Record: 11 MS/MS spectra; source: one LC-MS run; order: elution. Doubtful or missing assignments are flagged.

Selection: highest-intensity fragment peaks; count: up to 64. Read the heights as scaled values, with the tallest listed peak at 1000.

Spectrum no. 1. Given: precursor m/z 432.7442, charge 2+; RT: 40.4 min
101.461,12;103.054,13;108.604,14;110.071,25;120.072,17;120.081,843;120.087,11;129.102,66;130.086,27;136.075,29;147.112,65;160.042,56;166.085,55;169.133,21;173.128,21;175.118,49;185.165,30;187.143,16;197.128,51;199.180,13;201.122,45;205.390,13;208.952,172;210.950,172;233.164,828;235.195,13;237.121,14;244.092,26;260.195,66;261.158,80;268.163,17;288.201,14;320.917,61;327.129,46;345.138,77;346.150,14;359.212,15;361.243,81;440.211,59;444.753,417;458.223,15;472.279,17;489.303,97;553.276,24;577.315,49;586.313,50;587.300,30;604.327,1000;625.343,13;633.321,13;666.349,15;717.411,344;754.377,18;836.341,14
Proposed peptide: FIDQTLK
Confidence: firm
Runners-up: none
Intensity explained: 70%
Measured neutral mass: 863.474 Da
Order not shown by the fragments: none
Marked peaks: 147.112 y1; 260.195 y2; 361.243 y3; 489.303 y4; 604.327 y5; 717.411 y6; 359.212 y6++; 261.158 b2; 129.102 y1-H2O; 130.086 y1-NH3; 472.279 y4-NH3; 586.313 y5-H2O; 587.300 y5-NH3; 233.164 a2; 244.092 internal DQ; 327.129 internal DQT-H2O; 345.138 internal DQT; 458.223 internal IDQT; 120.081 immonium F

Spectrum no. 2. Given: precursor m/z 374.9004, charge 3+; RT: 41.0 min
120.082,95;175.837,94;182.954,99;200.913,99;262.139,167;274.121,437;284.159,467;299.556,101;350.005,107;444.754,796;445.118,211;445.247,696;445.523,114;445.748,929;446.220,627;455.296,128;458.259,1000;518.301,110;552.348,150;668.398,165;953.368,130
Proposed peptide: INKVPLPVDK
Confidence: good
Runners-up: none
Intensity explained: 24%
Measured neutral mass: 1121.679 Da
Order not shown by the fragments: I1-V4, P7-V8, D9-K10
Marked peaks: 262.139 y2; 458.259 y4; 668.398 y6; 455.296 b4; 552.348 b5

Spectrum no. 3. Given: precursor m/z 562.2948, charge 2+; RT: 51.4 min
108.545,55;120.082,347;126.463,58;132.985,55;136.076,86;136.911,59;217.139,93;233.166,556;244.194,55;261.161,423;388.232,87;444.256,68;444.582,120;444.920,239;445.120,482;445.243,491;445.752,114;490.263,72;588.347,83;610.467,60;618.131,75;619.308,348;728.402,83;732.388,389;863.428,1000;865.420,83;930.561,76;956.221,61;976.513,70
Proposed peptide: FLMIEQNTK
Confidence: firm
Runners-up: none
Intensity explained: 55%
Measured neutral mass: 1122.575 Da
Order not shown by the fragments: Q6-K9
Marked peaks: 490.263 y4; 619.308 y5; 732.388 y6; 863.428 y7; 976.513 y8; 261.161 b2; 233.166 a2; 120.082 immonium F

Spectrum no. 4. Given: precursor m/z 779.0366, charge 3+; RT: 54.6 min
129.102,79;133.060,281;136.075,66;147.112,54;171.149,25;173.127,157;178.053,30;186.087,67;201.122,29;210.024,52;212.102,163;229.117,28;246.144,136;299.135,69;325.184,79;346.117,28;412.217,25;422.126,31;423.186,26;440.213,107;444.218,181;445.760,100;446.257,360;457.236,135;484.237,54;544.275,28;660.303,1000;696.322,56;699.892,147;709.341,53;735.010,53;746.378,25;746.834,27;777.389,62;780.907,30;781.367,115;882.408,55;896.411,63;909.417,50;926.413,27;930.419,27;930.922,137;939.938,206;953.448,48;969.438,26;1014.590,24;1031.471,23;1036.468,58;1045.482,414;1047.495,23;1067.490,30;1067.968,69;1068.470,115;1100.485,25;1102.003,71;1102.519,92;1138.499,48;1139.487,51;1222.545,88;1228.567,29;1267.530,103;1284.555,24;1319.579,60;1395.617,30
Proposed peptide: GQC[Carbamidomethyl]IIHAENDEKPEGLSPNLN
Confidence: firm
Runners-up: none
Intensity explained: 38%
Measured neutral mass: 2334.088 Da
Order not shown by the fragments: G1-Q2, A7-E8, N9-D10, E14-L16, P18-N19
Marked peaks: 133.060 y1; 246.144 y2; 457.236 y4; 544.275 y5; 882.408 y16++; 186.087 b2; 346.117 b3; 709.341 b6; 909.417 b8; 1138.499 b10; 1267.530 b11; 1395.617 b12; 746.834 b13++; 896.411 b16++; 939.938 b17++; 1045.482 b19++; 229.117 y2-NH3; 440.213 y4-NH3; 930.922 b17-H2O++; 1036.468 b19-H2O++; 299.135 internal SPN; 325.184 internal PNL; 412.217 internal KPEG; 484.237 internal EKPE

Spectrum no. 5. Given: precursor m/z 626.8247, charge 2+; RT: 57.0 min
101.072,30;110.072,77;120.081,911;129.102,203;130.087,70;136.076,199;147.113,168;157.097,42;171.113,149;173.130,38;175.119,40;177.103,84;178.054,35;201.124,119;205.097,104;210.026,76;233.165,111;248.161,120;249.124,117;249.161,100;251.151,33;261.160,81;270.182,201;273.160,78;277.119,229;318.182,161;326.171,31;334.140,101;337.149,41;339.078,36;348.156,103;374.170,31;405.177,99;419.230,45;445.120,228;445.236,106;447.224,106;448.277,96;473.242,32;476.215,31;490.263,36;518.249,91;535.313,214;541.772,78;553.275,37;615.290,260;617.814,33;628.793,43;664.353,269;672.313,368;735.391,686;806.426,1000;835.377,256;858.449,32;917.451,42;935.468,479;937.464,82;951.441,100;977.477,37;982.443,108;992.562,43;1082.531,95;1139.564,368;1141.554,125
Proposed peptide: LGFEAAESSLTK
Confidence: firm
Runners-up: none
Intensity explained: 66%
Measured neutral mass: 1251.635 Da
Order not shown by the fragments: S9-L10
Marked peaks: 147.113 y1; 248.161 y2; 448.277 y4; 535.313 y5; 664.353 y6; 735.391 y7; 806.426 y8; 935.468 y9; 1082.531 y10; 541.772 y10++; 1139.564 y11; 171.113 b2; 318.182 b3; 447.224 b4; 129.102 y1-H2O; 130.087 y1-NH3; 917.451 y9-H2O; 419.230 a4; 617.814 precursor-H2O++; 173.130 internal SL-CO; 177.103 internal GF-CO; 201.124 internal SL; 205.097 internal GF; 249.124 internal FE-CO; 277.119 internal FE; 334.140 internal GFE; 348.156 internal FEA; 405.177 internal GFEA; 120.081 immonium F

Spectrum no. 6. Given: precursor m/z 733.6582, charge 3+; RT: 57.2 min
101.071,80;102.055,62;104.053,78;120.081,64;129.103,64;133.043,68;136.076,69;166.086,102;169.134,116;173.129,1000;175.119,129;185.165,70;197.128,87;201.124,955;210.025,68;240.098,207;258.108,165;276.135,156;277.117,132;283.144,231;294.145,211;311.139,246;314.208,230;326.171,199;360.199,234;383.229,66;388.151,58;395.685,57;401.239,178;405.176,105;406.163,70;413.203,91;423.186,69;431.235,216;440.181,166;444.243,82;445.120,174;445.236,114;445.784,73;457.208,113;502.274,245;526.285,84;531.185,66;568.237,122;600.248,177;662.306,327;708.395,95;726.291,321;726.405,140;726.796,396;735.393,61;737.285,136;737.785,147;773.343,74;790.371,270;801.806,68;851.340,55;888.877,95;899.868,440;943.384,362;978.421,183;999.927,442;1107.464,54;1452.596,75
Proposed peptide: TVLSPVEPSC[Carbamidomethyl]EGMQC[Carbamidomethyl]AAGQR plus a sodium ion in place of a proton (+21.982 Da), site not determined
Confidence: good
Runners-up: none
Measured neutral mass: 2197.953 Da
Marked peaks: 175.119 y1; 360.199 y3; 431.235 y4; 502.274 y5; 662.306 y6; 395.685 y7++; 978.421 y9; 1107.464 y10; 726.291 y13++; 801.806 y14++; 851.340 y15++; 899.868 y16++; 943.384 y17++; 999.927 y18++; 201.124 b2; 314.208 b3; 401.239 b4; 773.343 y7-NH3; 383.229 b4-H2O; 173.129 a2; 169.134 internal PV-CO; 197.128 internal PV; 531.185 internal PSC[Carbamidomethyl]EG; 101.071 immonium Q; 102.055 immonium E; 104.053 immonium M; 133.043 immonium C(cam); 726.796 y13++ M+1

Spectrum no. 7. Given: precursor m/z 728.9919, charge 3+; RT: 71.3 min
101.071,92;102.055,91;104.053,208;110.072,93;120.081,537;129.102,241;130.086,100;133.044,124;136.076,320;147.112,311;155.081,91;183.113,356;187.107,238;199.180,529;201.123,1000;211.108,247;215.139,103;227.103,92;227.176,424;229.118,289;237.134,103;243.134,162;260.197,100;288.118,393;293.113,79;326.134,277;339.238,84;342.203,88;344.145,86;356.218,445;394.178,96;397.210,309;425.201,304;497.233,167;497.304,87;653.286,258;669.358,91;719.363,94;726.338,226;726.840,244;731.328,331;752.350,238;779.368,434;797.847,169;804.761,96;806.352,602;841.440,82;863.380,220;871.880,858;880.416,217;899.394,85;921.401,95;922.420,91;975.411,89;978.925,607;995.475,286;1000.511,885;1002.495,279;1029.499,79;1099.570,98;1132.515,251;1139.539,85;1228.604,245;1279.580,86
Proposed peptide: EVDVMC[Carbamidomethyl]TAFHDNEETFLK
Confidence: firm
Runners-up: none
Intensity explained: 49%
Measured neutral mass: 2183.954 Da
Order not shown by the fragments: E1-V2, T7-A8, D11-F16
Marked peaks: 147.112 y1; 260.197 y2; 995.475 y8; 1132.515 y9; 1279.580 y10; 726.338 y12++; 806.352 y13++; 871.880 y14++; 921.401 y15++; 978.925 y16++; 229.118 b2; 344.145 b3; 129.102 y1-H2O; 130.086 y1-NH3; 797.847 y13-NH3++; 863.380 y14-NH3++; 211.108 b2-H2O; 326.134 b3-H2O; 425.201 b4-H2O; 102.055 a1; 201.123 a2; 104.053 immonium M; 110.072 immonium H; 120.081 immonium F; 133.044 immonium C(cam); 726.840 y12++ M+1

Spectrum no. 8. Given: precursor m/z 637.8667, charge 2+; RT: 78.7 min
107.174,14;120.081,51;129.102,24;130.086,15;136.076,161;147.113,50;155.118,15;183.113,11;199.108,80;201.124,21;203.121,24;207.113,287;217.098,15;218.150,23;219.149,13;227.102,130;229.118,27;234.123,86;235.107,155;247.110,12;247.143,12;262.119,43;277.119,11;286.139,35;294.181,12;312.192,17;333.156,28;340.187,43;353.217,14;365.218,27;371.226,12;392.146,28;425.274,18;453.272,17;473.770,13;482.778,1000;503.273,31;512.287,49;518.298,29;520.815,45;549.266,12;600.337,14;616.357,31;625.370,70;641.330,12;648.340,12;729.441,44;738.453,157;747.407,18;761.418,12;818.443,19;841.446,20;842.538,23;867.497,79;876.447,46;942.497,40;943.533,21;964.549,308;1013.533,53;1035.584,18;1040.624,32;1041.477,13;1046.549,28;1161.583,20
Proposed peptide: YAPTILLWAAR
Confidence: fair
Runners-up: none
Measured neutral mass: 1273.719 Da
Marked peaks: 503.273 y4; 616.357 y5; 729.441 y6; 1040.624 y9; 520.815 y9++; 235.107 b2; 217.098 b2-H2O; 207.113 a2; 294.181 internal PTI-H2O; 312.192 internal PTI; 425.274 internal PTIL; 136.076 immonium Y

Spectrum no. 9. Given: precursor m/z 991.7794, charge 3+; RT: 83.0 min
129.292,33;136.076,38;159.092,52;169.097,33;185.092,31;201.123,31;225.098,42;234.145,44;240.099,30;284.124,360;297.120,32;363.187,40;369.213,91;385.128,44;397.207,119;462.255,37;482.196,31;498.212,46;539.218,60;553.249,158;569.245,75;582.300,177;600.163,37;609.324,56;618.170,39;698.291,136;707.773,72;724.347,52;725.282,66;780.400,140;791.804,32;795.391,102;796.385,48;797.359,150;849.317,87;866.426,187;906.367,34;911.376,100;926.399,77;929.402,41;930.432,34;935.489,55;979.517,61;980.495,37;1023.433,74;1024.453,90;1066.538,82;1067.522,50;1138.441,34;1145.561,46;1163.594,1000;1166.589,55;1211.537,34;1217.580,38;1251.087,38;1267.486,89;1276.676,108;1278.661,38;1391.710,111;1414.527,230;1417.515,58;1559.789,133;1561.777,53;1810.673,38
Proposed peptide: SHC[Carbamidomethyl]IAEVEN[Ammonia-loss]DEM[Oxidation]PADLPSLAADFVESK
Confidence: fair
Runners-up: none
Measured neutral mass: 2972.316 Da
Marked peaks: 234.145 y2; 363.187 y3; 462.255 y4; 609.324 y5; 724.347 y6; 795.391 y7; 866.426 y8; 979.517 y9; 1066.538 y10; 1163.594 y11; 582.300 y11++; 1276.676 y12; 1391.710 y13; 1559.789 y15; 780.400 y15++; 1024.453 y19++; 225.098 b2; 385.128 b3; 498.212 b4; 569.245 b5; 698.291 b6; 797.359 b7; 926.399 b8; 1138.441 b10; 1267.486 b11; 1414.527 b12; 707.773 b12++; 791.804 b14++; 849.317 b15++; 169.097 internal PA; 185.092 internal PS; 201.123 internal SL; 284.124 internal PAD; 369.213 internal PSLA; 397.207 internal PADL

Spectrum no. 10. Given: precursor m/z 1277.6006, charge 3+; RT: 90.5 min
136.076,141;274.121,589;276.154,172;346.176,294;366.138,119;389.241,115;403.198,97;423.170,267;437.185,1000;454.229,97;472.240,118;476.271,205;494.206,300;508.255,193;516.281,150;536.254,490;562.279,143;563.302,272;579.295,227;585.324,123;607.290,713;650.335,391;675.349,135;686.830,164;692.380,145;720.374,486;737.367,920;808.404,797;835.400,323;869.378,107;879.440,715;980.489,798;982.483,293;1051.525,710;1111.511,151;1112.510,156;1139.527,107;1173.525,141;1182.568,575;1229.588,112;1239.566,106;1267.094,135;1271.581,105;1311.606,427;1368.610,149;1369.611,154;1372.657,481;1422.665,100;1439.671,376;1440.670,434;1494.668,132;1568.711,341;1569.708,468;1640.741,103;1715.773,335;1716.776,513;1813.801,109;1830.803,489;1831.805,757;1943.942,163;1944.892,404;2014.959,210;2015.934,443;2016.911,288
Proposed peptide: DALTAIEKPTGDEQSSGC[Carbamidomethyl]LENQLPAFLEELC[Carbamidomethyl]HEK at M+1
Confidence: speculative
Runners-up: DALTAIEKPTGDEQSSGC[Carbamidomethyl]LEN[Deamidated]QLPAFLEELC[Carbamidomethyl]HEK, speculative
Measured neutral mass: 3829.780 Da (M+1 peak)
Marked peaks (first sequence): 276.154 y2; 1372.657 y11; 686.830 y11++; 1494.668 y26++; 472.240 b5; 585.324 b6; 454.229 b5-H2O; 1271.581 precursor-NH3+++

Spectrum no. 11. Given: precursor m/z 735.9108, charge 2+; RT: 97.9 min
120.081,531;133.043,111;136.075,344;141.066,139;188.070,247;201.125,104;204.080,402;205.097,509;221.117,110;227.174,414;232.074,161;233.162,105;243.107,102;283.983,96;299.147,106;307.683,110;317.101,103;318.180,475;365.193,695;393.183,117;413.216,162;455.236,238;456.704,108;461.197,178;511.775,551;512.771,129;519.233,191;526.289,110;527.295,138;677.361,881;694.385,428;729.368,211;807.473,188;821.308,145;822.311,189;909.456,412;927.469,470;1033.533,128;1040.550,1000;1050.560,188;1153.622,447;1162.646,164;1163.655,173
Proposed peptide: HPFLYAPTILLW
Confidence: good
Runners-up: none
Intensity explained: 44%
Measured neutral mass: 1469.807 Da
Order not shown by the fragments: H1-A6, P7-T8
Marked peaks: 205.097 y1; 318.180 y2; 729.368 b6; 927.469 b8; 1040.550 b9; 909.456 b8-H2O; 455.236 b8-H2O++; 511.775 b9-H2O++; 227.174 internal IL; 120.081 immonium F; 136.075 immonium Y

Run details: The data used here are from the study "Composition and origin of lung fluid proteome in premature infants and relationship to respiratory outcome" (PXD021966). This sample is of Homo sapiens origin. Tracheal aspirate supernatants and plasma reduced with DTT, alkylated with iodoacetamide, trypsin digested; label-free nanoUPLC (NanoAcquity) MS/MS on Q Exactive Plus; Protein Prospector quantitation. Conditions of this sample: material: tracheal aspirate; clinical group: intubated premature infant with lung injury. Enzyme used for proteolysis: trypsin. For these spectra the fragmentation method was HCD.